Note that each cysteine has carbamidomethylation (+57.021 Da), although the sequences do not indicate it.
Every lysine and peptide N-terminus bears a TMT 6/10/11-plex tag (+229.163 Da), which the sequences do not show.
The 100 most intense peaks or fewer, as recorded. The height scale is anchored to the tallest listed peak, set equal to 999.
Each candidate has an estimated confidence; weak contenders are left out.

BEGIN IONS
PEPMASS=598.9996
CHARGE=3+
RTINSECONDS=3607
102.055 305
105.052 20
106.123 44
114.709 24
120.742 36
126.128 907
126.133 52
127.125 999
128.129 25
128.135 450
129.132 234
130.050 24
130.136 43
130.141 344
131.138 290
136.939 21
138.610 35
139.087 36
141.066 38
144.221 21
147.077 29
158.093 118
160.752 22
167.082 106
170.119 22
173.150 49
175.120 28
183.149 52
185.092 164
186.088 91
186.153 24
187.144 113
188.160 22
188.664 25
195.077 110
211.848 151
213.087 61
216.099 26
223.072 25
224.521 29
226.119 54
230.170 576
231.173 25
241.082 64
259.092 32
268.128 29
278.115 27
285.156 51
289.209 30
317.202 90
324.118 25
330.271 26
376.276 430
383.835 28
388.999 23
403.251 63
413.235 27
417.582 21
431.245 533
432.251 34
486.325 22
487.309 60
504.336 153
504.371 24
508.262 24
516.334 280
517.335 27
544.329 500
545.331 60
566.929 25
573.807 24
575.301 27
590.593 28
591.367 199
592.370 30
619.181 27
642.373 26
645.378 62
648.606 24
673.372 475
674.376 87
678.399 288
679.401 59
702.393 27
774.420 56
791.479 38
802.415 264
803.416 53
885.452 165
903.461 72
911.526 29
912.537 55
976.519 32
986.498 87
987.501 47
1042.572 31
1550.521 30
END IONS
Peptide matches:
  SNIEETTISSQK	99%
Molecular formula: C70[13C]8H133N17[15N]2O28; Calculated monoisotopic mass: 1793.9777 Da; Intensity explained: 79%; Cleavages seen: 11 of 11; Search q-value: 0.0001; Source protein: Alpha-internexin (INA, Q16352); Location: 487-498; Precursor neutral mass: 1793.977 Da; Residues whose order the peaks leave open: none
Assigned peaks:
102.055 immonium E
126.128 tag reporter
126.133 tag reporter
127.125 tag reporter
128.129 tag reporter
128.135 tag reporter
129.132 tag reporter
130.136 tag reporter
130.141 tag reporter
131.138 tag reporter
216.099 int SQ
230.170 intact tag
231.173 intact tag M+1
241.082 int EE-H2O
259.092 int EE
289.209 a1
317.202 b1
376.276 y1
403.251 a2
413.235 b2-H2O
431.245 b2
432.251 b2 M+1
486.325 y2-H2O
487.309 y2-NH3
504.336 y2
516.334 a3
517.335 a3 M+1
544.329 b3
545.331 b3 M+1
591.367 y3
592.370 y3 M+1
645.378 a4
673.372 b4
674.376 b4 M+1
678.399 y4
679.401 y4 M+1
774.420 a5
791.479 y5
802.415 b5
803.416 b5 M+1
885.452 b6-H2O
903.461 b6
986.498 b7-H2O
987.501 b7-H2O M+1

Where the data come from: Derived from Homo sapiens. The study asks how N-glycosylation and ER quality control factors limit plasma membrane trafficking of PMP22 and its Charcot-Marie-Tooth disease variants. Myc-tagged wild type, glycosylation-deficient N41Q and unstable L16P PMP22 were expressed in HEK293 cells and co-immunoprecipitated with anti-myc beads; interacting proteins were quantified by TMT 6-plex against mock (untagged) controls. Recorded for this sample: strain: HEK293; material: cell lysate; treatment: anti-myc co-immunoprecipitation (PMP22 bait); extract: anti-myc immunoprecipitate; method: TMT 6-plex, MudPIT LC-MS/MS. Peptides were produced with trypsin as the protease. Note that fragmentation was by HCD.